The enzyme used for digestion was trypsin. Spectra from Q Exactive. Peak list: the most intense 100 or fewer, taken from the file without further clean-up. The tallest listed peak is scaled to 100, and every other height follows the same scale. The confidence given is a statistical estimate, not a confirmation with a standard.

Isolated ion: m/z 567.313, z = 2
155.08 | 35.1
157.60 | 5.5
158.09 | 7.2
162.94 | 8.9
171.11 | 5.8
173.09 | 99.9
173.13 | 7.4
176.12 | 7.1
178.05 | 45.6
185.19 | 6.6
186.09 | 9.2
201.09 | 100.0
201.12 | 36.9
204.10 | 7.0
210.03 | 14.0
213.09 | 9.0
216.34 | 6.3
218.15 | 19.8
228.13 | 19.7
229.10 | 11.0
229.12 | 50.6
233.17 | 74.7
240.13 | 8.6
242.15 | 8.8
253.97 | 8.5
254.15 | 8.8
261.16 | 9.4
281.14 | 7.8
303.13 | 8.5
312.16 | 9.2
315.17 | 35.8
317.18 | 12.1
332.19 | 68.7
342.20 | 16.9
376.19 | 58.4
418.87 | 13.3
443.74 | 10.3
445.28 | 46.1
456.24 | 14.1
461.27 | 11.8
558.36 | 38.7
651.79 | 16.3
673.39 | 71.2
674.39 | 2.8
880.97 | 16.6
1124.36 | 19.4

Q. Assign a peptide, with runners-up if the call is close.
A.
1) AEFIDIINAK (prob. 0.99)

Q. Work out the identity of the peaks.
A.
- NA-28 internal, 158.09
- a_2, 173.09
- NA internal, 186.09
- b_2, 201.09
- y_2-17, 201.12
- y_2, 218.15
- IN internal, 228.13
- ID internal, 229.12
- FI-28 internal, 233.17
- FI internal, 261.16
- y_3-17, 315.17
- y_3, 332.19
- IDI internal, 342.20
- FID internal, 376.19
- y_4, 445.28
- y_5, 558.36
- y_6, 673.39
- y_6 M+1, 674.39

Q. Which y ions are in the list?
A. y2, y3, y4, y5 and y6.

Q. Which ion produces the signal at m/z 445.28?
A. The annotation at m/z 445.28 is y_4, which stands for the last 4 residues (INAK), charge 1+.

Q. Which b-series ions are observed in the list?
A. b2.